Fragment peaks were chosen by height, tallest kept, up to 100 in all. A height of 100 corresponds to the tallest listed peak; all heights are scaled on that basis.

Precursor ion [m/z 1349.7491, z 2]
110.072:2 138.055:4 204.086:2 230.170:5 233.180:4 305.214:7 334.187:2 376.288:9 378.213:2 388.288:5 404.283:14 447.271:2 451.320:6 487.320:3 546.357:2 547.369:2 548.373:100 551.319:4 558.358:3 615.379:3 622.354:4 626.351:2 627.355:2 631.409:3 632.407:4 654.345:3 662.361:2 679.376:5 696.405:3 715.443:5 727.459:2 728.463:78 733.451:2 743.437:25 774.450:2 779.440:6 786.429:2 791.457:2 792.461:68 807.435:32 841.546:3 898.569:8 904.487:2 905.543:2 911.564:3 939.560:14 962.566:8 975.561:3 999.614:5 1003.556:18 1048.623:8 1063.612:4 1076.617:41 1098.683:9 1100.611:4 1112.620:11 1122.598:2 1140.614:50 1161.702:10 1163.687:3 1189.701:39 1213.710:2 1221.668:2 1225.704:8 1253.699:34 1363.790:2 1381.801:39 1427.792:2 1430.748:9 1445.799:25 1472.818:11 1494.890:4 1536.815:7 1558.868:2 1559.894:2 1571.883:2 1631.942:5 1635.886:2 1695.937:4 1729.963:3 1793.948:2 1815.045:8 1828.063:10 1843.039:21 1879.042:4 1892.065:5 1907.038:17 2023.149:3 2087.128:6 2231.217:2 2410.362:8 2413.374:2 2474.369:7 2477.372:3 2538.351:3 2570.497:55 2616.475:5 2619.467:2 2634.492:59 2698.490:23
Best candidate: (+304.21)-VM(+15.99)AGQPVHIPADVTGLPM(+15.99)PK(+304.21)
Confidence: 99%
Modifications: a TMTpro tag on the N-terminus, oxidation on M2, oxidation on M18 and a TMTpro tag on K20
Formula: C108[13C]14H202N26[15N]4O33S2
Calculated monoisotopic mass: 2697.4843 Da
Intensity explained: 77%
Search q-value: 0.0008
Protein: Titin (TTN, A0A9F5I8Y1)
Location: 14706-14725
Species: Python bivittatus
Order taken from the database: P10-D12, P17-M18
Annotation:
y1: 451.320
y2: 548.373
y4: 792.461
y5: 905.543
y6: 962.566
y7: 1063.612
y11: 1445.799
y13: 1695.937
y15: 1892.065
b1: 404.283
b2: 551.319
b3: 622.354
b4: 679.376
b5: 807.435
b6: 904.487
b7: 1003.556
b8: 1140.614
b9: 1253.699
b12: 1536.815
b13: 1635.886
b15: 1793.948
b16: 1907.038
y3-CH4SO: 631.409
y4-CH4SO: 728.463
y4-H2O: 774.450
y5-CH4SO: 841.546
y6-CH4SO: 898.569
y7-CH4SO: 999.614
y8-CH4SO: 1098.683
y9-CH4SO: 1213.710
y11-CH4SO: 1381.801
y11-H2O: 1427.792
y12-CH4SO: 1494.890
y13-CH4SO: 1631.942
y15-CH4SO: 1828.063
y19-CH4SO: 2231.217
b2-CH4SO: 487.320
b3-CH4SO: 558.358
b4-CH4SO: 615.379
b5-CH4SO: 743.437
b7-CH4SO: 939.560
b8-CH4SO: 1076.617
b8-H2O: 1122.598
b9-CH4SO: 1189.701
b12-CH4SO: 1472.818
b13-CH4SO: 1571.883
b15-CH4SO: 1729.963
b16-CH4SO: 1843.039
b18-CH4SO: 2087.128
a1: 376.288
a5: 779.440
a7: 975.561
a8: 1112.620
a9: 1225.704
a16: 1879.042
precursor: 2698.490
internal PVH: 334.187
internal PVHI: 447.271
immonium H: 110.072
intact tag: 305.214

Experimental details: Organism of origin: Python bivittatus. Experimental condition: material: heart ventricle tissue; mixed: pooled feeding timepoints (TMT multiplex). Protease: trypsin. Mass spectrometer: Q Exactive HF-X. Where isotope peaks gave a fragment's charge, it was converted to its singly charged m/z.